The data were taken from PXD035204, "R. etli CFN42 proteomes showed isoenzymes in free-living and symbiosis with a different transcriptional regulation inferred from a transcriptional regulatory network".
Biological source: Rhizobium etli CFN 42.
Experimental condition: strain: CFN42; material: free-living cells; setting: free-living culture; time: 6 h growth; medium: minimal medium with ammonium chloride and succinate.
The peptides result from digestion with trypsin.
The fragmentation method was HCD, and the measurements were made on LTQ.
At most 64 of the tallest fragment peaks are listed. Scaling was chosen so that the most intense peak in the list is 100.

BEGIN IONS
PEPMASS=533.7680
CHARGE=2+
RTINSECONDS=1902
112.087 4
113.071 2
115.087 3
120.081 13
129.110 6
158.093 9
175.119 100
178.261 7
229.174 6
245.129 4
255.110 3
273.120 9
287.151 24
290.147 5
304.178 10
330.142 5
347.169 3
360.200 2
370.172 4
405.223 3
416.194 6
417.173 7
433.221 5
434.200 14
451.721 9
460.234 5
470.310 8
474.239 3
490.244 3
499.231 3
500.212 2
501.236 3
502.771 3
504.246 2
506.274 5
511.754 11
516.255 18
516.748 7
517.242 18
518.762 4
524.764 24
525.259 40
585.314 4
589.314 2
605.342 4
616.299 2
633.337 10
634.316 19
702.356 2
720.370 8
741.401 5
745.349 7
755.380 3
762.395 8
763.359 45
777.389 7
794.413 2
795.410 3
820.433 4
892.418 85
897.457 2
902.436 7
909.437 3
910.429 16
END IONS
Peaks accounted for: immonium R-17 112.087, immonium F 120.081, y1-17 158.093, y1 175.119, y2-17 273.120, b2-17 287.151, y2 290.147, b2 304.178, y3-17 330.142, y3 347.169, a3 405.223, b3-17 416.194, y4-17 417.173, b3 433.221, y4 434.200, y8-17^2 451.721, y8^2 460.234, b4-18 516.255, b4-17 517.242, parent-18^2 524.764, parent-17^2 525.259, a5 605.342, b5 633.337, y6 634.316, b6-18 702.356, b6 720.370, y7-18 745.349, y7 763.359, b7 777.389, b8 892.418, y8-17 902.436
Match: FRETVSGDR
ID confidence: firm, 99%
Error: +1.1 ppm
Backbone bonds with an ion: 7 of 8
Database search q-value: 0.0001
From protein: Protein HflC (hflC, Q2K6H1)
Protein positions: 104-112
Neutral mass: 1065.521 Da
Residues the ladder does not order: T4-V5